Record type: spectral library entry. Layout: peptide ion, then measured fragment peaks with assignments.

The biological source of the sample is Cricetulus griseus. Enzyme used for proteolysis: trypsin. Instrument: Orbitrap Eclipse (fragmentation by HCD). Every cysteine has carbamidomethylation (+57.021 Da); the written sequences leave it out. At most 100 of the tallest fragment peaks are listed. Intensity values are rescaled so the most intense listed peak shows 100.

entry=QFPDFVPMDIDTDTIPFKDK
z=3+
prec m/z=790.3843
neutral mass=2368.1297
[818.902,100]
[634.356,82] <y5>
[248.140,76] <a2>
[360.156,71] <int FPD>
[1636.793,58] <y14 isotope>
[231.113,56]
[213.087,50]
[818.401,48] <y14++>
[1048.010,45]
[459.224,41] <int PDFV>
[1635.789,31] <y14>
[943.457,29]
[175.119,29]
[276.135,28] <b2>
[344.128,27] <int PMD>
[431.229,26]
[716.341,26] <b6-H2O>
[942.455,23]
[1180.591,20] <y10 isotope>
[868.436,19]
[1179.586,19] <y10>
[258.124,18] <b2-H2O>
[181.630,18]
[230.129,17]
[471.188,16] <b4-NH3>
[187.144,16]
[1079.040,16]
[731.377,15]
[730.374,15]
[572.239,15] <int PMDID>
[1065.564,15] <y9 isotope>
[848.489,14] <y7>
[1064.560,13] <y9>
[618.263,12] <b5-NH3>
[215.139,12]
[999.492,12]
[699.010,12] <y18+++ isotope>
[784.714,12] <parent-NH3+++>
[332.161,11]
[390.235,10] <y3>
[185.092,9]
[947.476,9]
[1292.672,9] <y11>
[457.212,9] <int PMDI>
[181.619,9]
[373.224,9] <int PFK>
[809.894,9] <y14-NH3++>
[1408.707,8] <y12 isotope>
[867.935,8] <y15++>
[590.262,8]
[262.140,8] <y2>
[788.314,7]
[617.271,7] <b5-H2O>
[159.092,7]
[1060.461,7]
[963.512,7] <y8>
[488.251,7] <int PFKD>
[871.347,7]
[1047.509,7] <y18++>
[201.124,6]
[704.352,6] <y12++>
[735.351,6]
[802.343,6]
[987.485,6]
[286.176,6]
[1091.580,6]
[203.118,6]
[263.103,6]
[363.188,6]
[341.182,6]
[1043.517,6]
[941.973,6]
[616.347,6] <y5-H2O>
[1407.699,5] <y12>
[470.205,5] <b4-H2O>
[899.518,5]
[1057.543,5]
[984.441,5]
[247.075,5]
[668.836,5]
[219.149,5]
[1070.541,5]
[1056.540,5]
[935.474,5]
[747.438,5] <y6>
[698.675,5] <y18+++>
[532.786,5] <y9++>
[770.375,5]
[259.108,5] <b2-NH3>
[781.842,5]
[201.106,5]
[229.101,5]
[537.307,5] <y4>
[1539.737,5]
[189.087,4]
[1039.000,4] <y18-NH3++>
[639.280,4]
[1288.574,4]
[1002.444,4]
[734.350,4] <b6>
Confidence in the match: very strong, 99%

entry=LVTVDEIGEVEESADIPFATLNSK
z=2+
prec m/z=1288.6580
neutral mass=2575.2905
[877.478,100] <y8>
[181.625,78]
[175.119,26]
[1047.599,19]
[1806.876,19] <y17>
[562.320,18] <y5>
[990.561,16] <y9>
[1521.741,16] <y14>
[1263.659,15] <y12>
[540.267,14]
[860.454,14] <y8-NH3>
[633.357,13] <y6>
[487.299,13]
[1392.702,12] <y13>
[1176.628,11] <y11>
[639.336,11] <b6-H2O>
[859.471,10] <y8-H2O>
[348.188,10] <y3>
[653.352,10]
[314.208,9] <b3>
[1620.810,9] <y15>
[204.087,8]
[657.346,8] <b6>
[395.266,8] <b4-H2O>
[213.160,7] <b2>
[558.279,7]
[358.161,7] <int DEI>
[1246.620,7]
[1053.004,7]
[1743.821,7]
[1102.038,6]
[296.197,6] <b3-H2O>
[1105.591,6] <y10>
[201.124,6] <int VT>
[399.201,6]
[1292.628,6]
[1333.494,6]
[461.274,6] <y4>
[316.150,6] <int TVD>
[806.288,6]
[344.146,5] <int VDE>
[392.495,5]
[1356.605,5]
[293.113,5]
[234.145,5] <y2>
[491.214,5]
[703.912,5]
[181.617,5]
[160.955,4]
[235.466,4]
[240.233,4]
[186.076,4]
[244.208,4]
[207.678,4]
[288.588,4]
[173.841,4]
Confidence in the match: very strong, 99%